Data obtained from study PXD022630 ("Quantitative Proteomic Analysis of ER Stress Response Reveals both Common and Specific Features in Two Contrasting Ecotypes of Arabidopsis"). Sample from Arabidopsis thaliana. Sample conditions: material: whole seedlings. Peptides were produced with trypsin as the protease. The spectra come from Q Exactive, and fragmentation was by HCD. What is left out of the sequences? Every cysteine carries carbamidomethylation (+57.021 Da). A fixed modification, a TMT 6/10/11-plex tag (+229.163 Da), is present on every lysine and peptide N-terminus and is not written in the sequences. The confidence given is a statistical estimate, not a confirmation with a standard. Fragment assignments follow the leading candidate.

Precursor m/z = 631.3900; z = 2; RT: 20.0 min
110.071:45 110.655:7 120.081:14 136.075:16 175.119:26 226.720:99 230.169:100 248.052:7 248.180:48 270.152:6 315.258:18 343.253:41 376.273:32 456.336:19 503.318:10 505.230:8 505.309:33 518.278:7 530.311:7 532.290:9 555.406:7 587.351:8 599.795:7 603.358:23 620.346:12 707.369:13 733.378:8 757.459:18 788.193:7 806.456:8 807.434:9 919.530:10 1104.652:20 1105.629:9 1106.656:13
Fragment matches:
376.273,y1+ +K
505.309,y2+ +E
620.346,y3+ +N(deam)
707.369,y4+ +S
806.456,y5+ +V
919.530,y6+ +I
343.253,b1+ +I
456.336,b2+ +I
555.406,b3+ +V
757.459,b5+ +SN(deam)
315.258,a1+
230.169,whole tag
Peptide: IIVSN(deam)EK
Probability correct: 95%
Also possible: n/a
Elemental formula: C51[13C]8H102N10[15N]2O17
Monoisotopic mass: 1260.7695 Da
Precursor error: -3.2 ppm
Matched intensity: 43%
Bonds covered: 6 of 6